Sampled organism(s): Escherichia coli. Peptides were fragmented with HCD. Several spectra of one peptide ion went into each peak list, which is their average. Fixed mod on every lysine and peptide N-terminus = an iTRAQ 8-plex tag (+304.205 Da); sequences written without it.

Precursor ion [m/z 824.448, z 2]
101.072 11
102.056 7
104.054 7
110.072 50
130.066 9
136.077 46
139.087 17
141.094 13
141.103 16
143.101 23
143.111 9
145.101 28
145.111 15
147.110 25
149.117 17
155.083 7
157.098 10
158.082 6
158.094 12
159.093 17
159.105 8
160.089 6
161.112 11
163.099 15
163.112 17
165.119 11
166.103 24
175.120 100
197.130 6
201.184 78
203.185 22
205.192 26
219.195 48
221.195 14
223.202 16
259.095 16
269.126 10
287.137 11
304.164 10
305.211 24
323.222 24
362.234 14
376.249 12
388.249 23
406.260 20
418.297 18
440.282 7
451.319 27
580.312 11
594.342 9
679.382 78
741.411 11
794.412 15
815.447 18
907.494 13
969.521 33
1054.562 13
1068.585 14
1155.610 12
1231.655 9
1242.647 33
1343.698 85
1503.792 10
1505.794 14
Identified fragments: 175.120 y1, 679.382 y5, 136.077 imm Y, 1242.647 y10, 969.521 b6, 305.211 whole tag, 406.260 b1, 815.447 prec-H2O^2+, 794.412 y6, 1068.585 b7, 907.494 y7, 1054.562 y8, 1155.610 y9, 158.094 y1-NH3, 741.411 b4, 287.137 y2-NH3, 580.312 y4, 304.164 y2, 1231.655 b8, 594.342 b3, 102.056 imm E
Ranking:
  TSTFLDVYIER	99%
Modifications: only the fixed ones
Matched intensity: 37%
Cleavages seen: 10 of 10
Protein match: Formate acetyltransferase 1 (pflB, P09373)
Protein positions: 280-290
Residues whose order the peaks leave open: none